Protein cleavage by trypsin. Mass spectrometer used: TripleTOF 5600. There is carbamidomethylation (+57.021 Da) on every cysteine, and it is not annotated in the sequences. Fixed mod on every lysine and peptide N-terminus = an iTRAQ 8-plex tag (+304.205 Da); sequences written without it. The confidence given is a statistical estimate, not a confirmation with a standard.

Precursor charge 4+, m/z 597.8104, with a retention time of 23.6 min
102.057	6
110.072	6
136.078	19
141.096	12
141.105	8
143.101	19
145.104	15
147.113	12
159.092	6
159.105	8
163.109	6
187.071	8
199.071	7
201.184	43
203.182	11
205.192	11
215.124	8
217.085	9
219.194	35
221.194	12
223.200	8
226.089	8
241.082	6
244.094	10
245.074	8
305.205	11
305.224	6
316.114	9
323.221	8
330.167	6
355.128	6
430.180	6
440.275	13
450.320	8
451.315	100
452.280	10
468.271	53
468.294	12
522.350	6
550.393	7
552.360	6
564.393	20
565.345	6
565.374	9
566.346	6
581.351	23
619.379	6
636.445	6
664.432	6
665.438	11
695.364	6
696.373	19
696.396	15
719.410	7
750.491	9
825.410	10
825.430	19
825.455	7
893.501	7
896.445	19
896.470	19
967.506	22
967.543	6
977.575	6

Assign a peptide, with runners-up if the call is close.
YLN[+0.9840]EAALGEENEDAIK (prob. 0.98)

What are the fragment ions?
{"451.32": "y(1)", "468.27": "b(1)", "581.35": "b(2)", "967.51": "b(6)", "564.39": "y(2)", "896.47": "b(5)", "136.08": "imm(Y)", "825.43": "b(4)", "696.40": "b(3)", "440.28": "a(1)", "316.11": "int(N[+0.9840]EA)"}